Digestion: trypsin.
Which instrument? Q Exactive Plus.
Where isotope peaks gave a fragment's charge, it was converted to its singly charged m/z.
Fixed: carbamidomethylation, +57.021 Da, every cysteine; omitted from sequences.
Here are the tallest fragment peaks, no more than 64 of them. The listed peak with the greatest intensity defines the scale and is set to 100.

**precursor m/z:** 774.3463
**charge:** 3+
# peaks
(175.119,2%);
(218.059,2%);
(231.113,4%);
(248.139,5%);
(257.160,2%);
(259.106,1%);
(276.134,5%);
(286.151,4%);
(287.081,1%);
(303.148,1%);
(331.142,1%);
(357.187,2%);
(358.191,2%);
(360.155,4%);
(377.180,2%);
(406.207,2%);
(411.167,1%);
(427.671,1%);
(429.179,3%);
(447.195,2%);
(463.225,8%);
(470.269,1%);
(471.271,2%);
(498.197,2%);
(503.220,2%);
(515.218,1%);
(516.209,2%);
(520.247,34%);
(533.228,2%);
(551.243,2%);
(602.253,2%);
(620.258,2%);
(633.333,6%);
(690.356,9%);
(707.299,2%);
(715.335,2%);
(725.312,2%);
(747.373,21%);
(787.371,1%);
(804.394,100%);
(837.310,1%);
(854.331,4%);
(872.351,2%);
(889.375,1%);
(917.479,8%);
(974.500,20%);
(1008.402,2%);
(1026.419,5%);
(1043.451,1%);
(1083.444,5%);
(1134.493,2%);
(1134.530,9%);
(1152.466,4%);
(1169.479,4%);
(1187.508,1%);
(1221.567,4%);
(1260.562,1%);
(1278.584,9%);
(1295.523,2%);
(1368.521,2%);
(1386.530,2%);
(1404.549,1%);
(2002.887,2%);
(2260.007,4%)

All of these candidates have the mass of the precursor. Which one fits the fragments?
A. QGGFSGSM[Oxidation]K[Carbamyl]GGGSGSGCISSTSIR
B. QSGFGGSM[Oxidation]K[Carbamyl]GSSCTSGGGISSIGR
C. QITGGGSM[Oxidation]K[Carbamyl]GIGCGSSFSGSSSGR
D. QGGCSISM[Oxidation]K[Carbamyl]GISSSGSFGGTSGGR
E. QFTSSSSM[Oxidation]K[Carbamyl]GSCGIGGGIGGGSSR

Candidate E, QFTSSSSM[Oxidation]K[Carbamyl]GSCGIGGGIGGGSSR.

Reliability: high
Marked peaks: 175.12 -> y1 | 218.06 -> int. CG | 248.14 -> a2 | 259.11 -> b2-NH3 | 276.13 -> b2 | 331.14 -> int. CGI | 360.16 -> b3-NH3 | 377.18 -> b3 | 406.21 -> y4 | 463.23 -> y5 | 503.22 -> y6-NH3 | 520.25 -> y6 | 551.24 -> b5 | 633.33 -> y7 | 690.36 -> y8 | 707.30 -> b7-H2O | 725.31 -> b7 | 747.37 -> y9 | 787.37 -> y10-NH3 | 804.39 -> y10 | 854.33 -> b8-H2O | 872.35 -> b8 | 917.48 -> y11 | 974.50 -> y12 | 1026.42 -> b9-NH3 | 1043.45 -> b9 | 1083.44 -> b10-NH3 | 1134.53 -> y13 | 1169.48 -> b11-H2O | 1187.51 -> b11 | 1221.57 -> y14 | 1278.58 -> y15 | 1386.53 -> b13-H2O | 1404.55 -> b13